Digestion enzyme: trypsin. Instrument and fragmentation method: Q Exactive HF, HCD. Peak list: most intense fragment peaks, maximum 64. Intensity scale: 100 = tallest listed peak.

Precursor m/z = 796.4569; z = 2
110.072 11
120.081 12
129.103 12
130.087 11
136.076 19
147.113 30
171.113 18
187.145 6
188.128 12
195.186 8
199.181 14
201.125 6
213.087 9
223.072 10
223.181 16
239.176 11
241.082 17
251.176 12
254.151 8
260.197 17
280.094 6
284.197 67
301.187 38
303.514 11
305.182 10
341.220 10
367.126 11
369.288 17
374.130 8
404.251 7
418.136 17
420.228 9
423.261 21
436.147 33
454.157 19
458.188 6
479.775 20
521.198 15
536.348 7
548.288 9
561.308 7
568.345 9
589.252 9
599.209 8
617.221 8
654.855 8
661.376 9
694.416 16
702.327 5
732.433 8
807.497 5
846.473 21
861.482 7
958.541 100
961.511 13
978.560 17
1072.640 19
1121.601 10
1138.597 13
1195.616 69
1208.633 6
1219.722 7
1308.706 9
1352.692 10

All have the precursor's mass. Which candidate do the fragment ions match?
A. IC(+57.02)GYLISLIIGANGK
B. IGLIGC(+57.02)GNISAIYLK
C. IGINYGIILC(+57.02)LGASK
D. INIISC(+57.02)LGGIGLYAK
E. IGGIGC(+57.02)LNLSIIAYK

B

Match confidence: 0.90
Explained peaks:
m/z 147.113: y1 +K
m/z 260.197: y2 +L
m/z 423.261: y3 +Y
m/z 536.348: y4 +I
m/z 694.416: y6 +SA
m/z 807.497: y7 +I
m/z 404.251: y7++
m/z 978.560: y9 +GN
m/z 1138.597: y10 +C(+57.02)
m/z 1195.616: y11 +G
m/z 1308.706: y12 +I
m/z 654.855: y12++
m/z 171.113: b2 +IG
m/z 284.197: b3 +L
m/z 129.103: y1-H2O
m/z 130.087: y1-NH3
m/z 341.220: internal-GLIG
m/z 136.076: Imm-Y